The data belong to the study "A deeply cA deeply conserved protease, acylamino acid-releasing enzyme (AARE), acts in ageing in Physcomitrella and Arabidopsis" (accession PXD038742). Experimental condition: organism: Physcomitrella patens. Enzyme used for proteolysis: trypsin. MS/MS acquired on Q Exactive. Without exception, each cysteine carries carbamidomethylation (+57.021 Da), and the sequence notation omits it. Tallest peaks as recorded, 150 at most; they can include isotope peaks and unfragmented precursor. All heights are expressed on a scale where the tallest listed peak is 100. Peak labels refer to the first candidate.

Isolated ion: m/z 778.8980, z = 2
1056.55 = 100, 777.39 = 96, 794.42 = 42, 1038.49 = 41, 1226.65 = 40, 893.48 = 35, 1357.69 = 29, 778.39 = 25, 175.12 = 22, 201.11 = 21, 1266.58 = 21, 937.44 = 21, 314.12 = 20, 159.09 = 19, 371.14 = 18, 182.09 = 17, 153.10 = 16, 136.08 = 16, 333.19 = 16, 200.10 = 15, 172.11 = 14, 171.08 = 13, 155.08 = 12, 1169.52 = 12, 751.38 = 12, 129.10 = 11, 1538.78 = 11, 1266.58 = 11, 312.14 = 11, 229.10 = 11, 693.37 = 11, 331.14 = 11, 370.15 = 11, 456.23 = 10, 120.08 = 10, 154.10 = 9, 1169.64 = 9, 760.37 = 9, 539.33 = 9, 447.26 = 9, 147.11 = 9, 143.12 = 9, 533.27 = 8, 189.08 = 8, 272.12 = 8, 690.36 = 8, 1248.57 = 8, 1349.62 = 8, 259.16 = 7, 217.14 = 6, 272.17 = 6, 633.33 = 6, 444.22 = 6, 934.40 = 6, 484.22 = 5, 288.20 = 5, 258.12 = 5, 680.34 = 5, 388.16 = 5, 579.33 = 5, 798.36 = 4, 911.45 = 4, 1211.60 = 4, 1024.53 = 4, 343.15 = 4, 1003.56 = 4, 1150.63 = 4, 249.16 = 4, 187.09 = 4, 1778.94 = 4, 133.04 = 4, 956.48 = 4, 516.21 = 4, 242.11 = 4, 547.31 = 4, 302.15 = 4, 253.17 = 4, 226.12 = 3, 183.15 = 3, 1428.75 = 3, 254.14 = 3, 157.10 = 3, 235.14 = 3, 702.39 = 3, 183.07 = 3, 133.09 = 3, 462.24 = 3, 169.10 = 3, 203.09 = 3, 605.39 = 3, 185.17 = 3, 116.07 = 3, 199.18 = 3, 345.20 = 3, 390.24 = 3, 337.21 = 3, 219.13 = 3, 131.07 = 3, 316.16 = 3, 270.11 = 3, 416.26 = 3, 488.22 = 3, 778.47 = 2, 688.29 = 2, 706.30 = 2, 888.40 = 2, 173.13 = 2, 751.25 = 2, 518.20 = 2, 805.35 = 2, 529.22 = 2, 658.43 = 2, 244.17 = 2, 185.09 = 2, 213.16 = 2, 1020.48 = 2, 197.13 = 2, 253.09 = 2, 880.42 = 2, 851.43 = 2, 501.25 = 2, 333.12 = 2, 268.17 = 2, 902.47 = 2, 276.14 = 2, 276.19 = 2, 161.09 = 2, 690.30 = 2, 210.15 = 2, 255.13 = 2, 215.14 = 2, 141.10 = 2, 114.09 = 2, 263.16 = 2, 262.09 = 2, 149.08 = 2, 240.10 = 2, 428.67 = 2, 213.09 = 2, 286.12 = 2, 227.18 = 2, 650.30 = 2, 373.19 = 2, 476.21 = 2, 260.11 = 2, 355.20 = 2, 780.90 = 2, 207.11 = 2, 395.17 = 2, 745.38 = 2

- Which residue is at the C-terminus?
  That is arginine (R).

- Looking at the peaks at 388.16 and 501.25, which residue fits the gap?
  Measured gap 113.09 versus residue mass 113.08: a match to leucine or isoleucine (L/I).

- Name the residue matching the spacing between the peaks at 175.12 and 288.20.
  That is a gap of 113.08, so it matches leucine or isoleucine (L/I) (residue mass 113.08).

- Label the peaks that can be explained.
  136.08 -> immonium Y | 172.11 -> a2 | 175.12 -> y1 | 182.09 -> b2-H2O | 183.07 -> b2-NH3 | 200.10 -> b2 | 260.11 -> internal AMG | 288.20 -> y2 | 314.12 -> b3-NH3 | 331.14 -> b3 | 370.15 -> b4-H2O | 371.14 -> b4-NH3 | 373.19 -> internal AMGI | 388.16 -> b4 | 416.26 -> y3 | 484.22 -> b5-NH3 | 501.25 -> b5 | 579.33 -> y4 | 693.37 -> y5 | 745.38 -> b7-H2O | 794.42 -> y6 | 893.48 -> y7 | 1056.55 -> y8 | 1169.64 -> y9 | 1226.65 -> y10 | 1357.69 -> y11

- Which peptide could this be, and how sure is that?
  QAMGIYVTNYQLR (0.99)

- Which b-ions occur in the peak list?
  b2, b3, b4 and b5.